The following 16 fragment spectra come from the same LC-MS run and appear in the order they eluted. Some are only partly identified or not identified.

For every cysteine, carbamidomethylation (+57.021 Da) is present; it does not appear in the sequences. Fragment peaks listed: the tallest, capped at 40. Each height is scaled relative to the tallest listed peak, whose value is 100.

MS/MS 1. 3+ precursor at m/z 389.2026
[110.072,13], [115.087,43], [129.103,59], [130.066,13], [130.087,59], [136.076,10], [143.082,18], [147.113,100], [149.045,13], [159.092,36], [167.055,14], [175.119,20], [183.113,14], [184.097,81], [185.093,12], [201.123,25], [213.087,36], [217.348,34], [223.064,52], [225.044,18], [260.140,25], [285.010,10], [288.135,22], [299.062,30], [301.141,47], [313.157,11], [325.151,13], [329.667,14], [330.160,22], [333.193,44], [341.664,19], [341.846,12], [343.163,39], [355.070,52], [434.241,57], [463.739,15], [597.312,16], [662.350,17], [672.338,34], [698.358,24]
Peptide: AAPDITGHK[+100.0160]R [probable, 90%]
Identified fragments:
[110.072,13] imm H, [115.087,43] a2, [129.103,59] n/a, [130.066,13] n/a, [130.087,59] n/a, [136.076,10] n/a, [143.082,18] b2, [147.113,100] n/a, [149.045,13] n/a, [159.092,36] n/a, [167.055,14] n/a, [175.119,20] y1, [183.113,14] n/a, [184.097,81] n/a, [185.093,12] n/a, [201.123,25] n/a, [213.087,36] n/a, [217.348,34] n/a, [223.064,52] n/a, [225.044,18] n/a, [260.140,25] n/a, [285.010,10] n/a, [288.135,22] n/a, [299.062,30] n/a, [301.141,47] n/a, [313.157,11] n/a, [325.151,13] n/a, [329.667,14] n/a, [330.160,22] n/a, [333.193,44] n/a, [341.664,19] n/a, [341.846,12] y8³⁺, [343.163,39] n/a, [355.070,52] n/a, [434.241,57] n/a, [463.739,15] y7²⁺, [597.312,16] y4, [662.350,17] n/a, [672.338,34] n/a, [698.358,24] y5

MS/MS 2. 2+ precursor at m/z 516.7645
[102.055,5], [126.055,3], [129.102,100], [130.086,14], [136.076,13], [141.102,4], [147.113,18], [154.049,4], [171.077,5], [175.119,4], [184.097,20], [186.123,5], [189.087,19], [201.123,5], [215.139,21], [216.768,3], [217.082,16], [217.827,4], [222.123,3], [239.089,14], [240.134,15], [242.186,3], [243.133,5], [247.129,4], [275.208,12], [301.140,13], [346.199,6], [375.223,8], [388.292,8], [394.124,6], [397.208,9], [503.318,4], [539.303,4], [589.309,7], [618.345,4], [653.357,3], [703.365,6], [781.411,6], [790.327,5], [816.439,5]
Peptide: SEIDNVK[+100.0160]K [confident, 98%]
Identified fragments:
[102.055,5] imm E, [126.055,3] n/a, [129.102,100] y1-H2O, [130.086,14] y1-NH3, [136.076,13] n/a, [141.102,4] n/a, [147.113,18] y1, [154.049,4] n/a, [171.077,5] n/a, [175.119,4] n/a, [184.097,20] n/a, [186.123,5] n/a, [189.087,19] a2, [201.123,5] n/a, [215.139,21] n/a, [216.768,3] n/a, [217.082,16] b2, [217.827,4] n/a, [222.123,3] n/a, [239.089,14] n/a, [240.134,15] n/a, [242.186,3] n/a, [243.133,5] n/a, [247.129,4] n/a, [275.208,12] n/a, [301.140,13] n/a, [346.199,6] n/a, [375.223,8] y2, [388.292,8] n/a, [394.124,6] n/a, [397.208,9] n/a, [503.318,4] n/a, [539.303,4] n/a, [589.309,7] n/a, [618.345,4] n/a, [653.357,3] n/a, [703.365,6] y5, [781.411,6] n/a, [790.327,5] n/a, [816.439,5] y6

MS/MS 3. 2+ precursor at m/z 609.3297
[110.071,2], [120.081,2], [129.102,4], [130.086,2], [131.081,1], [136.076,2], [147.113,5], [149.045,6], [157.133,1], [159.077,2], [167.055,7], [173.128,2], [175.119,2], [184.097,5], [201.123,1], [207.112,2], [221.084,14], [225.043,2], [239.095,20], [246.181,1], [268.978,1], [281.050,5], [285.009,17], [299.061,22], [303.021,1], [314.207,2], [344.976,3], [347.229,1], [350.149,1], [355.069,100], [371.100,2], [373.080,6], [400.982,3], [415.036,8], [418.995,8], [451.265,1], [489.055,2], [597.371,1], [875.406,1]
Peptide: TGSFK[+100.0160]HLTVK [probable, 90%]
Identified fragments:
[110.071,2] imm H, [120.081,2] imm F, [129.102,4] y1-H2O, [130.086,2] y1-NH3, [131.081,1] a2, [136.076,2] n/a, [147.113,5] y1, [149.045,6] n/a, [157.133,1] n/a, [159.077,2] b2, [167.055,7] n/a, [173.128,2] n/a, [175.119,2] n/a, [184.097,5] n/a, [201.123,1] n/a, [207.112,2] n/a, [221.084,14] n/a, [225.043,2] n/a, [239.095,20] n/a, [246.181,1] y2, [268.978,1] n/a, [281.050,5] n/a, [285.009,17] n/a, [299.061,22] n/a, [303.021,1] n/a, [314.207,2] n/a, [344.976,3] n/a, [347.229,1] y3, [350.149,1] n/a, [355.069,100] n/a, [371.100,2] n/a, [373.080,6] n/a, [400.982,3] n/a, [415.036,8] n/a, [418.995,8] n/a, [451.265,1] n/a, [489.055,2] n/a, [597.371,1] y5, [875.406,1] n/a

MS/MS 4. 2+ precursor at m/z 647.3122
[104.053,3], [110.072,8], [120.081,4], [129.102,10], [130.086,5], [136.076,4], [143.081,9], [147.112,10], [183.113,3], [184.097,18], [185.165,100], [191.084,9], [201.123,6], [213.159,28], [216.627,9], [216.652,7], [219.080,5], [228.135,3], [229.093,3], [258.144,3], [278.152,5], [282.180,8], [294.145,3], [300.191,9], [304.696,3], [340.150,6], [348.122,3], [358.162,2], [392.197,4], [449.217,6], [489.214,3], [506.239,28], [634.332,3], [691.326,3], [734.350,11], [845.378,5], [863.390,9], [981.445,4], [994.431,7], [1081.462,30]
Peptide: VISMEK[+100.0160]GGNMK [confident, 99%]
Identified fragments:
[104.053,3] imm M, [110.072,8] n/a, [120.081,4] n/a, [129.102,10] y1-H2O, [130.086,5] y1-NH3, [136.076,4] n/a, [143.081,9] n/a, [147.112,10] y1, [183.113,3] int(IS-H2O), [184.097,18] n/a, [185.165,100] a2, [191.084,9] int(SM-CO), [201.123,6] int(IS), [213.159,28] b2, [216.627,9] n/a, [216.652,7] n/a, [219.080,5] int(SM), [228.135,3] n/a, [229.093,3] int(GGN), [258.144,3] n/a, [278.152,5] y2, [282.180,8] b3-H2O, [294.145,3] n/a, [300.191,9] b3, [304.696,3] n/a, [340.150,6] int(EK[+100.0160]-H2O), [348.122,3] int(SME), [358.162,2] int(EK[+100.0160]), [392.197,4] y3, [449.217,6] y4, [489.214,3] y5-NH3, [506.239,28] y5, [634.332,3] n/a, [691.326,3] n/a, [734.350,11] y6, [845.378,5] y7-H2O, [863.390,9] y7, [981.445,4] n/a, [994.431,7] y8, [1081.462,30] y9

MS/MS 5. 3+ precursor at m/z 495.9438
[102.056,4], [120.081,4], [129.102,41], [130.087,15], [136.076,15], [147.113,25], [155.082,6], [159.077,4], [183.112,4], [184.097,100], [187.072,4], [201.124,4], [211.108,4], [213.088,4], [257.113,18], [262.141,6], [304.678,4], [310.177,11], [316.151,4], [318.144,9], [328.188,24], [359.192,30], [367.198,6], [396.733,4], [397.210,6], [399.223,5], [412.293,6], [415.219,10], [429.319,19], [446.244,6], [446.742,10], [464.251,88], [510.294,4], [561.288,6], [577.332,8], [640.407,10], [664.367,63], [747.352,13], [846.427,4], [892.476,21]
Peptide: KLGIK[+100.0160]VGETTPDK [possible, 60%]; else K[+100.0160]LGIKVGETTPDK [unlikely, 35%]
Identified fragments (top candidate):
[102.056,4] imm E, [120.081,4] n/a, [129.102,41] y1-H2O, [130.087,15] y1-NH3, [136.076,15] n/a, [147.113,25] y1, [155.082,6] n/a, [159.077,4] n/a, [183.112,4] n/a, [184.097,100] n/a, [187.072,4] n/a, [201.124,4] n/a, [211.108,4] n/a, [213.088,4] n/a, [257.113,18] n/a, [262.141,6] y2, [304.678,4] n/a, [310.177,11] n/a, [316.151,4] n/a, [318.144,9] n/a, [328.188,24] n/a, [359.192,30] y3, [367.198,6] n/a, [396.733,4] n/a, [397.210,6] n/a, [399.223,5] n/a, [412.293,6] b4, [415.219,10] n/a, [429.319,19] n/a, [446.244,6] n/a, [446.742,10] n/a, [464.251,88] n/a, [510.294,4] n/a, [561.288,6] y5, [577.332,8] n/a, [640.407,10] b5, [664.367,63] n/a, [747.352,13] y7, [846.427,4] y8, [892.476,21] n/a

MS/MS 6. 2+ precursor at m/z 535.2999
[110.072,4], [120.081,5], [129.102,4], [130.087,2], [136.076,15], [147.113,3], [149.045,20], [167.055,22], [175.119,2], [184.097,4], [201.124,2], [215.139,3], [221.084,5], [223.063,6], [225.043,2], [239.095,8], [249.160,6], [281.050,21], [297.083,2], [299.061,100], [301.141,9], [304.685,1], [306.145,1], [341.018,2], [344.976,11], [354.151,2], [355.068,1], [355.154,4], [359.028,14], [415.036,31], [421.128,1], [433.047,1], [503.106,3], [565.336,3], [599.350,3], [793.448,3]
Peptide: YLK[+100.0160]TGFLK [probable, 90%]
Identified fragments:
[110.072,4] n/a, [120.081,5] imm F, [129.102,4] y1-H2O, [130.087,2] y1-NH3, [136.076,15] imm Y, [147.113,3] y1, [149.045,20] n/a, [167.055,22] n/a, [175.119,2] n/a, [184.097,4] n/a, [201.124,2] n/a, [215.139,3] n/a, [221.084,5] n/a, [223.063,6] n/a, [225.043,2] n/a, [239.095,8] n/a, [249.160,6] a2, [281.050,21] n/a, [297.083,2] n/a, [299.061,100] n/a, [301.141,9] n/a, [304.685,1] n/a, [306.145,1] n/a, [341.018,2] n/a, [344.976,11] n/a, [354.151,2] n/a, [355.068,1] n/a, [355.154,4] n/a, [359.028,14] n/a, [415.036,31] n/a, [421.128,1] n/a, [433.047,1] n/a, [503.106,3] n/a, [565.336,3] y5, [599.350,3] n/a, [793.448,3] y6

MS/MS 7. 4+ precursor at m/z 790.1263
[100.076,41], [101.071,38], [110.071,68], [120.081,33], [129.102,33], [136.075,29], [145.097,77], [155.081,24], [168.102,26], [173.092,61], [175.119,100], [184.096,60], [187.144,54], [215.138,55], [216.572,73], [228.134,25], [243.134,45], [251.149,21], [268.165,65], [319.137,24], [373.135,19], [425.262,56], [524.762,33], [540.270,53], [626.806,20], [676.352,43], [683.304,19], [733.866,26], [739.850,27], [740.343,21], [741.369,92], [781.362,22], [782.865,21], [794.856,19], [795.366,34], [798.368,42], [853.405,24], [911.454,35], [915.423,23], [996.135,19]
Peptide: ATLEMVNHEK[+100.0160]AQVQLDSDHLEEDIHR [probable, 90%]
Identified fragments:
[100.076,41] n/a, [101.071,38] imm Q, [110.071,68] imm H, [120.081,33] n/a, [129.102,33] n/a, [136.075,29] n/a, [145.097,77] a2, [155.081,24] b2-H2O, [168.102,26] n/a, [173.092,61] b2, [175.119,100] y1, [184.096,60] n/a, [187.144,54] int(TL-CO), [215.138,55] int(TL), [216.572,73] n/a, [228.134,25] int(QV), [243.134,45] int(LE), [251.149,21] int(HL), [268.165,65] b3-H2O, [319.137,24] n/a, [373.135,19] n/a, [425.262,56] y3, [524.762,33] y8²⁺, [540.270,53] n/a, [626.806,20] n/a, [676.352,43] n/a, [683.304,19] y11²⁺, [733.866,26] n/a, [739.850,27] y12²⁺, [740.343,21] n/a, [741.369,92] n/a, [781.362,22] n/a, [782.865,21] n/a, [794.856,19] n/a, [795.366,34] y13-NH3²⁺, [798.368,42] y6, [853.405,24] y14²⁺, [911.454,35] y7, [915.423,23] n/a, [996.135,19] n/a

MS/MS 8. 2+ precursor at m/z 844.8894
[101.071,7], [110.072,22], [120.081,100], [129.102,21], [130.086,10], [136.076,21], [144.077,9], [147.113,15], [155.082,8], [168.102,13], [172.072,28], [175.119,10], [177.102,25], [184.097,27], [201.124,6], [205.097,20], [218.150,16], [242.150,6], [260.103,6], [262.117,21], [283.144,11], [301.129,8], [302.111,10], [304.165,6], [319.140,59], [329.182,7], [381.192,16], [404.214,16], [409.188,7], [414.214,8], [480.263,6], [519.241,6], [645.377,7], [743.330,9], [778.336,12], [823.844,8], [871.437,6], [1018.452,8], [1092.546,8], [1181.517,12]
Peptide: GFGFVYFQSHDAADK [confident, 98%]
Identified fragments:
[101.071,7] imm Q, [110.072,22] imm H, [120.081,100] imm F, [129.102,21] y1-H2O, [130.086,10] y1-NH3, [136.076,21] imm Y, [144.077,9] n/a, [147.113,15] y1, [155.082,8] n/a, [168.102,13] n/a, [172.072,28] n/a, [175.119,10] n/a, [177.102,25] a2, [184.097,27] n/a, [201.124,6] n/a, [205.097,20] b2, [218.150,16] n/a, [242.150,6] n/a, [260.103,6] n/a, [262.117,21] b3, [283.144,11] n/a, [301.129,8] n/a, [302.111,10] n/a, [304.165,6] int(GFV), [319.140,59] n/a, [329.182,7] n/a, [381.192,16] a4, [404.214,16] y4, [409.188,7] b4, [414.214,8] n/a, [480.263,6] n/a, [519.241,6] y5, [645.377,7] n/a, [743.330,9] y7, [778.336,12] n/a, [823.844,8] n/a, [871.437,6] n/a, [1018.452,8] y9, [1092.546,8] n/a, [1181.517,12] y10

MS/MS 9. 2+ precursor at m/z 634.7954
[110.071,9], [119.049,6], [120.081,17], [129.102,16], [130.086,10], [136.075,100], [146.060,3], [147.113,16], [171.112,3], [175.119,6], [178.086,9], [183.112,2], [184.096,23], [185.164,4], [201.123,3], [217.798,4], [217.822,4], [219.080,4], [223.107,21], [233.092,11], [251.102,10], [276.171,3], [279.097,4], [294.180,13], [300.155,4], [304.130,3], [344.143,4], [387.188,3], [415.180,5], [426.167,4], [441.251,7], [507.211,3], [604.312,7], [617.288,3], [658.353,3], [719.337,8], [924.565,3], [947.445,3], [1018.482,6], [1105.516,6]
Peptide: YSAK[+100.0160]DYFFK [confident, 99%]
Identified fragments:
[110.071,9] n/a, [119.049,6] n/a, [120.081,17] imm F, [129.102,16] y1-H2O, [130.086,10] y1-NH3, [136.075,100] imm Y, [146.060,3] n/a, [147.113,16] y1, [171.112,3] n/a, [175.119,6] n/a, [178.086,9] n/a, [183.112,2] n/a, [184.096,23] n/a, [185.164,4] n/a, [201.123,3] n/a, [217.798,4] n/a, [217.822,4] n/a, [219.080,4] n/a, [223.107,21] a2, [233.092,11] b2-H2O, [251.102,10] b2, [276.171,3] y2-H2O, [279.097,4] int(DY), [294.180,13] y2, [300.155,4] int(AK[+100.0160]), [304.130,3] b3-H2O, [344.143,4] int(K[+100.0160]D), [387.188,3] int(SAK[+100.0160]), [415.180,5] int(AK[+100.0160]D), [426.167,4] int(DYF), [441.251,7] y3, [507.211,3] n/a, [604.312,7] y4, [617.288,3] n/a, [658.353,3] n/a, [719.337,8] y5, [924.565,3] n/a, [947.445,3] y6, [1018.482,6] y7, [1105.516,6] y8

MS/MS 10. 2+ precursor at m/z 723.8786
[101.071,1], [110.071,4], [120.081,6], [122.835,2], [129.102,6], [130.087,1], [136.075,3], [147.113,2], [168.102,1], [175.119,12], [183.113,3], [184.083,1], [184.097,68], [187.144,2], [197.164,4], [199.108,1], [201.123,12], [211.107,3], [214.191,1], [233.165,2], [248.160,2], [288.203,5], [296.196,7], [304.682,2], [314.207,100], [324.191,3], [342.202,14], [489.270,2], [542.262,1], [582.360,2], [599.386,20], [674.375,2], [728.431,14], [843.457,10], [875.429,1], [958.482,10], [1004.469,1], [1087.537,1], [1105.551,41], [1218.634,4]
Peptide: K[+100.0160]IFDDEPTIIR [confident, 99%]
Identified fragments:
[101.071,1] n/a, [110.071,4] n/a, [120.081,6] imm F, [122.835,2] n/a, [129.102,6] n/a, [130.087,1] n/a, [136.075,3] n/a, [147.113,2] n/a, [168.102,1] n/a, [175.119,12] y1, [183.113,3] n/a, [184.083,1] n/a, [184.097,68] n/a, [187.144,2] n/a, [197.164,4] n/a, [199.108,1] int(PT), [201.123,12] a1, [211.107,3] n/a, [214.191,1] n/a, [233.165,2] n/a, [248.160,2] n/a, [288.203,5] y2, [296.196,7] n/a, [304.682,2] n/a, [314.207,100] a2, [324.191,3] b2-H2O, [342.202,14] b2, [489.270,2] b3, [542.262,1] n/a, [582.360,2] y5-NH3, [599.386,20] y5, [674.375,2] n/a, [728.431,14] y6, [843.457,10] y7, [875.429,1] n/a, [958.482,10] y8, [1004.469,1] n/a, [1087.537,1] y9-H2O, [1105.551,41] y9, [1218.634,4] y10

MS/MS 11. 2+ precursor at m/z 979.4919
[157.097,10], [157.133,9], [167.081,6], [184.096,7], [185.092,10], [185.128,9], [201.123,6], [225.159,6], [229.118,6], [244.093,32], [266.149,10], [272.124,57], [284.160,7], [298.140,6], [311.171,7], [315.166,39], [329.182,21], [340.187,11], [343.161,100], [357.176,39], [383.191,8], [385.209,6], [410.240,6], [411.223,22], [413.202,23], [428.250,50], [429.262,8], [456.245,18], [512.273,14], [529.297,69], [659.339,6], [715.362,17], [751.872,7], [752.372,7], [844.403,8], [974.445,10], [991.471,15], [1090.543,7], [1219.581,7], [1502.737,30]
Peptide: VGDAIPSVEVFEGEPGK[+100.0160]K [probable, 95%]
Identified fragments:
[157.097,10] b2, [157.133,9] int(AI-CO), [167.081,6] int(PS-H2O), [184.096,7] n/a, [185.092,10] int(PS), [185.128,9] int(AI), [201.123,6] int(VE-CO), [225.159,6] n/a, [229.118,6] int(VE), [244.093,32] int(GDA), [266.149,10] int(PSV-H2O), [272.124,57] b3, [284.160,7] int(PSV), [298.140,6] n/a, [311.171,7] n/a, [315.166,39] a4, [329.182,21] n/a, [340.187,11] n/a, [343.161,100] b4, [357.176,39] int(GDAI), [383.191,8] int(PGK[+100.0160]), [385.209,6] n/a, [410.240,6] n/a, [411.223,22] n/a, [413.202,23] int(PSVE), [428.250,50] a5, [429.262,8] n/a, [456.245,18] b5, [512.273,14] y4-NH3, [529.297,69] y4, [659.339,6] int(PSVEVF), [715.362,17] y6, [751.872,7] y13²⁺, [752.372,7] y13²⁺ M+1, [844.403,8] y7, [974.445,10] y8-NH3, [991.471,15] y8, [1090.543,7] y9, [1219.581,7] y10, [1502.737,30] y13

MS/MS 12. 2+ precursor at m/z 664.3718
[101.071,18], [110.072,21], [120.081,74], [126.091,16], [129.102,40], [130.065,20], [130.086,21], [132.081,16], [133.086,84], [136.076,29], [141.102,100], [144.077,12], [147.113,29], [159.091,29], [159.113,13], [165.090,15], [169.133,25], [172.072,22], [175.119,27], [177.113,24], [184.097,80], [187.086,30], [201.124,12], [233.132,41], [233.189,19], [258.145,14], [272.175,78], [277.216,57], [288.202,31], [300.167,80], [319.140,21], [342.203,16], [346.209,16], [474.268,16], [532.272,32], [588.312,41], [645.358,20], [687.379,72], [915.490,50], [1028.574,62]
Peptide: LWLK[+100.0160]VNGELR [confident, 99%]
Identified fragments:
[101.071,18] n/a, [110.072,21] n/a, [120.081,74] n/a, [126.091,16] n/a, [129.102,40] n/a, [130.065,20] n/a, [130.086,21] n/a, [132.081,16] n/a, [133.086,84] n/a, [136.076,29] n/a, [141.102,100] n/a, [144.077,12] n/a, [147.113,29] n/a, [159.091,29] imm W, [159.113,13] n/a, [165.090,15] n/a, [169.133,25] n/a, [172.072,22] n/a, [175.119,27] y1, [177.113,24] n/a, [184.097,80] n/a, [187.086,30] n/a, [201.124,12] n/a, [233.132,41] n/a, [233.189,19] n/a, [258.145,14] n/a, [272.175,78] a2, [277.216,57] n/a, [288.202,31] y2, [300.167,80] b2, [319.140,21] n/a, [342.203,16] n/a, [346.209,16] n/a, [474.268,16] y4, [532.272,32] n/a, [588.312,41] y5, [645.358,20] n/a, [687.379,72] y6, [915.490,50] y7, [1028.574,62] y8

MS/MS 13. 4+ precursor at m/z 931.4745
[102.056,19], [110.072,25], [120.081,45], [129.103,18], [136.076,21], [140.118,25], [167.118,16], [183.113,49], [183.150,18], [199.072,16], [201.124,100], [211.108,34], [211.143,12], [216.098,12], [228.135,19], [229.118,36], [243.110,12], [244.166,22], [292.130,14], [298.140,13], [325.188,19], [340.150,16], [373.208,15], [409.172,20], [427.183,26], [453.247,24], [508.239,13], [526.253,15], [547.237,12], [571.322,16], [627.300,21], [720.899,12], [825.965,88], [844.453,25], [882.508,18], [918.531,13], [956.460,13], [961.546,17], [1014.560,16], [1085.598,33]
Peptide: EVESVTPEHCIFASNTSALPINQIAAVSK[+100.0160]RPEK [probable, 90%]
Identified fragments:
[102.056,19] a1, [110.072,25] imm H, [120.081,45] imm F, [129.103,18] y1-H2O, [136.076,21] n/a, [140.118,25] n/a, [167.118,16] n/a, [183.113,49] n/a, [183.150,18] int(LP-CO), [199.072,16] n/a, [201.124,100] a2, [211.108,34] b2-H2O, [211.143,12] int(LP), [216.098,12] int(NT), [228.135,19] int(IN), [229.118,36] b2, [243.110,12] int(NQ), [244.166,22] n/a, [292.130,14] n/a, [298.140,13] n/a, [325.188,19] int(PIN), [340.150,16] b3-H2O, [373.208,15] y3, [409.172,20] n/a, [427.183,26] b4-H2O, [453.247,24] int(PINQ), [508.239,13] n/a, [526.253,15] b5-H2O, [547.237,12] n/a, [571.322,16] int(VSK[+100.0160]R), [627.300,21] b6-H2O, [720.899,12] y12²⁺, [825.965,88] y14²⁺, [844.453,25] y6, [882.508,18] y15²⁺, [918.531,13] n/a, [956.460,13] n/a, [961.546,17] y17²⁺, [1014.560,16] y8, [1085.598,33] y9

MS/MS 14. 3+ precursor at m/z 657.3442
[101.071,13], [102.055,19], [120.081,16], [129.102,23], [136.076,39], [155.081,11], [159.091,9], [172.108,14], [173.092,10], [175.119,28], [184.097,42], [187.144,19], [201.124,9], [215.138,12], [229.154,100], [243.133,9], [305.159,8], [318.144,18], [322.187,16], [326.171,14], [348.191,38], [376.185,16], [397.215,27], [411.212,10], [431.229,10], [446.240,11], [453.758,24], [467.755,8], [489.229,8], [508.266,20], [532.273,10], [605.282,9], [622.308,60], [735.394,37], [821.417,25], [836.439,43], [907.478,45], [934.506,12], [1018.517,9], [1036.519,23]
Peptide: K[+100.0160]FKPGYLEATLNWFR [likely, 70%]; else KFK[+100.0160]PGYLEATLNWFR [unlikely, 25%]
Identified fragments (top candidate):
[101.071,13] n/a, [102.055,19] imm E, [120.081,16] imm F, [129.102,23] n/a, [136.076,39] imm Y, [155.081,11] int(PG), [159.091,9] imm W, [172.108,14] n/a, [173.092,10] int(AT), [175.119,28] y1, [184.097,42] n/a, [187.144,19] int(TL-CO), [201.124,9] a1, [215.138,12] int(TL), [229.154,100] n/a, [243.133,9] int(LE), [305.159,8] y2-NH3, [318.144,18] int(PGY), [322.187,16] y2, [326.171,14] n/a, [348.191,38] a2, [376.185,16] b2, [397.215,27] n/a, [411.212,10] b6²⁺, [431.229,10] int(PGYL), [446.240,11] int(KPGY), [453.758,24] n/a, [467.755,8] b7²⁺, [489.229,8] n/a, [508.266,20] y3, [532.273,10] b8²⁺, [605.282,9] y4-NH3, [622.308,60] y4, [735.394,37] y5, [821.417,25] b6, [836.439,43] y6, [907.478,45] y7, [934.506,12] b7, [1018.517,9] y8-H2O, [1036.519,23] y8

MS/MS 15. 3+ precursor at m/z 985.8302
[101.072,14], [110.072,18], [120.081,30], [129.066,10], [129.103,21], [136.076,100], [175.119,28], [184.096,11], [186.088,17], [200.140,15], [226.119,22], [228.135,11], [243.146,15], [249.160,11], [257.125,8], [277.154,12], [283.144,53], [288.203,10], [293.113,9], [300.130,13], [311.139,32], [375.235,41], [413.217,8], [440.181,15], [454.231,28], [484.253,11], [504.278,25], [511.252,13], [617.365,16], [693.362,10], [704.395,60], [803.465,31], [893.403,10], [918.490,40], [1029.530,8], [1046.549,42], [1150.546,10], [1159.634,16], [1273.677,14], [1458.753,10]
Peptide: FYEPQK[+100.0160]GSIYLAGQNLQDVSLESLR [confident, 99%]
Identified fragments:
[101.072,14] imm Q, [110.072,18] n/a, [120.081,30] imm F, [129.066,10] int(AG), [129.103,21] n/a, [136.076,100] imm Y, [175.119,28] y1, [184.096,11] n/a, [186.088,17] int(GQ), [200.140,15] int(NL-CO), [226.119,22] int(PQ), [228.135,11] int(NL), [243.146,15] n/a, [249.160,11] int(IY-CO), [257.125,8] int(AGQ), [277.154,12] int(IY), [283.144,53] a2, [288.203,10] y2, [293.113,9] int(YE), [300.130,13] int(GQN), [311.139,32] b2, [375.235,41] y3, [413.217,8] int(GQNL), [440.181,15] b3, [454.231,28] int(PQK[+100.0160]), [484.253,11] int(QNLQ), [504.278,25] y4, [511.252,13] int(PQK[+100.0160]G), [617.365,16] y5, [693.362,10] n/a, [704.395,60] y6, [803.465,31] y7, [893.403,10] b6, [918.490,40] y8, [1029.530,8] y9-NH3, [1046.549,42] y9, [1150.546,10] b9, [1159.634,16] y10, [1273.677,14] y11, [1458.753,10] y13

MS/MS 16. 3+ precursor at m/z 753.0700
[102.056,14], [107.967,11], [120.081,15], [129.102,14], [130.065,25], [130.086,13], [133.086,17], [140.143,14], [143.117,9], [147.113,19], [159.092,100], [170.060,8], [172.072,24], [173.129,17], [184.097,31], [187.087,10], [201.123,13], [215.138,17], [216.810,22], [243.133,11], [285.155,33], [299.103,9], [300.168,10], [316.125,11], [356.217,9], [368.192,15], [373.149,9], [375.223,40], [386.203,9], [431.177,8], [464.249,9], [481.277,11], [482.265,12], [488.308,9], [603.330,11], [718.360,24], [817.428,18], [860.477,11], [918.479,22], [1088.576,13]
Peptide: NGLTLIELWEGLTVDDIK[+100.0160]K [confident, 99%]
Identified fragments:
[102.056,14] imm E, [107.967,11] n/a, [120.081,15] n/a, [129.102,14] y1-H2O, [130.065,25] n/a, [130.086,13] y1-NH3, [133.086,17] n/a, [140.143,14] n/a, [143.117,9] n/a, [147.113,19] y1, [159.092,100] imm W, [170.060,8] n/a, [172.072,24] b2, [173.129,17] int(TV-CO), [184.097,31] n/a, [187.087,10] n/a, [201.123,13] int(TV), [215.138,17] int(LT), [216.810,22] n/a, [243.133,11] int(IE), [285.155,33] b3, [299.103,9] n/a, [300.168,10] int(LW), [316.125,11] n/a, [356.217,9] int(LIE), [368.192,15] b4-H2O, [373.149,9] int(WEG), [375.223,40] y2, [386.203,9] b4, [431.177,8] int(TVDD), [464.249,9] n/a, [481.277,11] b5-H2O, [482.265,12] b5-NH3, [488.308,9] y3, [603.330,11] y4, [718.360,24] y5, [817.428,18] y6, [860.477,11] n/a, [918.479,22] y7, [1088.576,13] y9

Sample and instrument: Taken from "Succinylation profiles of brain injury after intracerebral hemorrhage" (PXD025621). Material from Mus musculus was analysed. Sample conditions: strain: C57BL/6; material: brain tissue; treatment: sham (saline injection); time: 3 days after surgery; extract: succinyllysine-enriched peptides. For digestion, trypsin was used. For these measurements the instrument was Q Exactive HF and fragmentation was done by HCD.